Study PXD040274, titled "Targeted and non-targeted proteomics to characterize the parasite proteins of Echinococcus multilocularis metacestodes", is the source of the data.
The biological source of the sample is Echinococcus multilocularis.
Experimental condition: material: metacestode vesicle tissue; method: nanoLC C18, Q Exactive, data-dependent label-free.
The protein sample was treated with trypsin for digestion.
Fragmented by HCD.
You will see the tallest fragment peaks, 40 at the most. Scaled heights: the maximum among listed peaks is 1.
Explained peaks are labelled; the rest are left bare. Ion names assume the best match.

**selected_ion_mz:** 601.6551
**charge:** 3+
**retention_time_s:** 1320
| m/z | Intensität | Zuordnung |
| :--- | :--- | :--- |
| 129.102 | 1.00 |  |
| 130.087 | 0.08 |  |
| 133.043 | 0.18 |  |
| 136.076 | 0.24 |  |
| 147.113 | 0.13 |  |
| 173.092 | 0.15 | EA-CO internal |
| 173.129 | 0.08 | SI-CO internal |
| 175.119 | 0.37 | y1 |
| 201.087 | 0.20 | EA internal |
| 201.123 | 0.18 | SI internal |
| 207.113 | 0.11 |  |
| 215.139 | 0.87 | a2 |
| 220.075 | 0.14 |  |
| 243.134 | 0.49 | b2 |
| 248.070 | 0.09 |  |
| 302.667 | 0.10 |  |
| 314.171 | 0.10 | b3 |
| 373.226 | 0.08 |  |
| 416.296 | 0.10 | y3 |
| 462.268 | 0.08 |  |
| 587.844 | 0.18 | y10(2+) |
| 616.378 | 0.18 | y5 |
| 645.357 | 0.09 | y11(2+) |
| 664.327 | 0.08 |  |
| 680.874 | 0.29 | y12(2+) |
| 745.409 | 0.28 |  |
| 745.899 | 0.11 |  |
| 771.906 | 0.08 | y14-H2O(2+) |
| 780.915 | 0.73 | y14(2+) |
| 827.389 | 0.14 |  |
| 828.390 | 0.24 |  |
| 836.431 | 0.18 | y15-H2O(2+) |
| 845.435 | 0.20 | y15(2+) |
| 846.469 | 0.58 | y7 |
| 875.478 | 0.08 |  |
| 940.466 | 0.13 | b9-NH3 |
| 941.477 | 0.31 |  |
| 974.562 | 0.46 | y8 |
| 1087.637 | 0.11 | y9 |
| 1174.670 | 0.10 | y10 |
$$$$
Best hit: LEAEADSIKTEAEIKR, probability 99%
Modifications: none | Calculated mass: 1801.9422 Da | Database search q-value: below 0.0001 | Observed mass: 1801.943 Da
Looks chimeric with: MKLYSDSLSR/2 at m/z 600.31, with b3 373.226, y4 462.268, y6 664.327, y7 827.389